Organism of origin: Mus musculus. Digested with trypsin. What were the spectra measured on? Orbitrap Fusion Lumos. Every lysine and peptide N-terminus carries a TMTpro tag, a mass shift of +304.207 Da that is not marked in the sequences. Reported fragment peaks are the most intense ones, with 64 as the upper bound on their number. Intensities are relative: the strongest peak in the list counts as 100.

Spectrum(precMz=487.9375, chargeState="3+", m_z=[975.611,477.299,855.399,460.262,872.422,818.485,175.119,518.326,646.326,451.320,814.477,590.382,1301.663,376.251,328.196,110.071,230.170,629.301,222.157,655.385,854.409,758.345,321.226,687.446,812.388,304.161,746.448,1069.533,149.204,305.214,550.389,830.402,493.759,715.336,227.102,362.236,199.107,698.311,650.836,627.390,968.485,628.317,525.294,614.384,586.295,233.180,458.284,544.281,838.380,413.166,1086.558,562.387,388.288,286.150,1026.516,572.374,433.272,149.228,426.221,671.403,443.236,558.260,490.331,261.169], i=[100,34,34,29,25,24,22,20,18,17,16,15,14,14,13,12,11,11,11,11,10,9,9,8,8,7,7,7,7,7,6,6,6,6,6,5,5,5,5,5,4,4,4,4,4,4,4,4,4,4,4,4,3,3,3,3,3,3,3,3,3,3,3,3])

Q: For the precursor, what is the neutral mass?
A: That works out to 1460.791 Da: (m/z − 1.00728) × 3.

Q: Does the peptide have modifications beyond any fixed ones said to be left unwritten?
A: No, none to report.

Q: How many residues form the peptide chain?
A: Peptide length = 10 residues.

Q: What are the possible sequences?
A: ATLPEADRER
Est. probability: 99%

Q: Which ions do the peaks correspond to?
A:
- 477.299: b2
- 855.399: y7-NH3
- 460.262: y3
- 872.422: y7
- 175.119: y1
- 646.326: y5
- 590.382: b3
- 376.251: b1
- 629.301: y5-NH3
- 854.409: y7-H2O
- 758.345: y6-NH3
- 304.161: y2
- 1069.533: y9-NH3
- 305.214: whole tag
- 227.102: int. PE
- 199.107: int. PE-CO
- 698.311: int. PEADRE
- 968.485: y8-NH3
- 628.317: y5-H2O
- 413.166: int. PEAD
- 1086.558: y9
- 562.387: a3
- 286.150: y2-H2O
- 572.374: b3-H2O
- 443.236: y3-NH3
- 558.260: y4-NH3

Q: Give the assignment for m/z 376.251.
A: mz=376.251; ion=b1; description=the first residue (A), charge 1+

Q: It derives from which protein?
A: Alpha-actinin-3 (Actn3, O88990), residues 569 to 578.

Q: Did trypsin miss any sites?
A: 1; cleavage was missed after R8.

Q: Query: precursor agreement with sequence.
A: The theoretical m/z is 487.9375, which gives an error of -0.1 ppm.